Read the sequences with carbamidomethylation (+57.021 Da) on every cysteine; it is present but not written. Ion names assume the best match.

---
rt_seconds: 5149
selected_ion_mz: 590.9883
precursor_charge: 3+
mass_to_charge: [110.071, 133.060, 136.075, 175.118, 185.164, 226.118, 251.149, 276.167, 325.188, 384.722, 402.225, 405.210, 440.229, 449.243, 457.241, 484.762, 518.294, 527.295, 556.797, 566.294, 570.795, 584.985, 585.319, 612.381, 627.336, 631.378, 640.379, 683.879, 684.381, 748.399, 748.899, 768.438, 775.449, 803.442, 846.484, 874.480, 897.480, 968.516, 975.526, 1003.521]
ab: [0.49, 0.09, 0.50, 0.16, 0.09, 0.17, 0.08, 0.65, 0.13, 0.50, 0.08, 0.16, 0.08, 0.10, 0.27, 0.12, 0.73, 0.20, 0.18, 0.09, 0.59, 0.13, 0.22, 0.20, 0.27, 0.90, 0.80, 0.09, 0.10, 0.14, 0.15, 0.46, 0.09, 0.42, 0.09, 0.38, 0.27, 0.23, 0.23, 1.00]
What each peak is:
  175.118 y1+ +R
  276.167 y2+ +T
  405.210 y3+ +E
  518.294 y4+ +L
  631.378 y5+ +L
  768.438 y6+ +H
  384.722 y6++
  897.480 y7+ +E
  449.243 y7++
  968.516 y8+ +A
  484.762 y8++
  566.294 y9++ +Y
  527.295 b5+
  640.379 b6+ +L
  803.442 b7+ +Y
  402.225 b7++
  874.480 b8+ +A
  1003.521 b9+ +E
  570.795 b10++ +H
  627.336 b11++ +L
  683.879 b12++ +L
  748.399 b13++ +E
  612.381 a6+
  775.449 a7+
  846.484 a8+
  975.526 a9+
  584.985 prec-H2O+++
  585.319 prec-NH3+++
  251.149 internal HL
  110.071 imm(H)
  136.075 imm(Y)
  684.381 b12++ 13C
  748.899 b13++ 13C
Interpretation: RIEAGLYAEHLLETR
How sure: 99%
PTMs: none
Chemical formula: C78H127N23O24
Calculated mass: 1769.9424 Da
Precursor mass error: +0.4 ppm
Intensity explained: 91%
From protein: RNA polymerase sigma factor SigB (sigB, P9WGI5)
Residues: 51-65
Measured neutral mass: 1769.943 Da
Order not shown by the fragments: R1-G5

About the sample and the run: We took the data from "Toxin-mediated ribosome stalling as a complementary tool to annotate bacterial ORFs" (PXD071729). Source species: Mycobacterium tuberculosis H37Rv. Proteins were cut into peptides with trypsin. The peptides were measured on Orbitrap Eclipse.